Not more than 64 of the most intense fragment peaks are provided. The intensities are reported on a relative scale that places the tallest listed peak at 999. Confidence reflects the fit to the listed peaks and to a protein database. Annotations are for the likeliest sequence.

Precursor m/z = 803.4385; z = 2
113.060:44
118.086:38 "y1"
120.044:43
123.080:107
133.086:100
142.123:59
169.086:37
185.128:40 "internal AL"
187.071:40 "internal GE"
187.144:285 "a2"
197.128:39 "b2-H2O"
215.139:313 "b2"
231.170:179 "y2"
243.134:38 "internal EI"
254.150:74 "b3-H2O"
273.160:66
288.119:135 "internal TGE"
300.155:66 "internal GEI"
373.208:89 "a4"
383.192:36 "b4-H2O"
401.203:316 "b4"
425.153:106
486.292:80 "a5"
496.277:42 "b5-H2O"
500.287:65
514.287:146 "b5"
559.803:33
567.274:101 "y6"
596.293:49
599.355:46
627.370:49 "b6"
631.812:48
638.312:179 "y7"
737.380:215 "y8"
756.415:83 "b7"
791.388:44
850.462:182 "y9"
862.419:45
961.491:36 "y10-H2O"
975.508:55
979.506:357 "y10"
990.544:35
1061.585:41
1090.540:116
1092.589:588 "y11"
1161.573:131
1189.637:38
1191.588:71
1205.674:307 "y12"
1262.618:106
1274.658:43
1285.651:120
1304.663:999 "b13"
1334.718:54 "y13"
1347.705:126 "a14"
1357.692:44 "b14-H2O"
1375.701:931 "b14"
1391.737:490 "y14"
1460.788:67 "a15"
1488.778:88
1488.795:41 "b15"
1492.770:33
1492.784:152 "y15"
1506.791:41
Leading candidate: ITGEILEIVAGADALV with a sodium ion in place of a proton (+21.982 Da); the site is not settled [90%]
Observed mass: 1604.862 Da

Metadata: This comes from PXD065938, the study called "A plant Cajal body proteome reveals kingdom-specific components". The sample derives from Nicotiana benthamiana. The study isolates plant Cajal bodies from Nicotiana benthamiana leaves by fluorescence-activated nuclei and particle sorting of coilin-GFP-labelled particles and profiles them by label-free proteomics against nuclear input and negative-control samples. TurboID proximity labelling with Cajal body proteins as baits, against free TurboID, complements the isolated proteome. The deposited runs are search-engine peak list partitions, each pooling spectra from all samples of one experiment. The sample: material: leaf nuclear fractions and isolated Cajal bodies; extract: fluorescence-activated sorted nuclei and particles, crosslink reversed; method: label-free, Orbitrap Exploris 480, top20 HCD; pooled peak list. Protease used: trypsin. Fragment peaks have been charge-reduced to 1+ wherever their charge could be determined.